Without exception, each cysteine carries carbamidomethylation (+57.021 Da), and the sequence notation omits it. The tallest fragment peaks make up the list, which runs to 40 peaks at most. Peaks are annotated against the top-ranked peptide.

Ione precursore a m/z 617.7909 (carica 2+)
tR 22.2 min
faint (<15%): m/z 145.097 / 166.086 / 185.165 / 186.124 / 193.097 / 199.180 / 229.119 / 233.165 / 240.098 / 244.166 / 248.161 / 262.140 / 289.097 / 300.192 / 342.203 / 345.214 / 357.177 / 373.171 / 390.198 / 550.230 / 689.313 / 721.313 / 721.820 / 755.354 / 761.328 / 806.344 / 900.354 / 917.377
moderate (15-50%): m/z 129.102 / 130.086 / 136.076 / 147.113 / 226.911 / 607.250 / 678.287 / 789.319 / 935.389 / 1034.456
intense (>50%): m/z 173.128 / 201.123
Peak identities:
y1 147.113
y2 262.140
y3 390.198
y4 550.230
y5 607.250
y6 678.287
y7 806.344
y8 935.389
y9 1034.456
b2 201.123
b3 300.192
y1-H2O 129.102
y1-NH3 130.086
y3-NH3 373.171
y7-NH3 789.319
y8-H2O 917.377
a2 173.128
internal VQ[Deamidated] 229.119
internal CQ 289.097
internal LVQ[Deamidated] 342.203
internal VQ[Deamidated]Q 357.177
Peptide matches:
1. SLVQ[Deamidated]QAGCQDK	high
Elemental formula: C49H83N15O20S
Calculated mass: 1233.5660 Da
Matched intensity: 73%
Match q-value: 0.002
Measured neutral mass: 1233.567 Da
Stretches of unproven order: S1-L2

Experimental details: The protease here was trypsin. The instrument in this experiment was Orbitrap Exploris 480; ions were fragmented by HCD.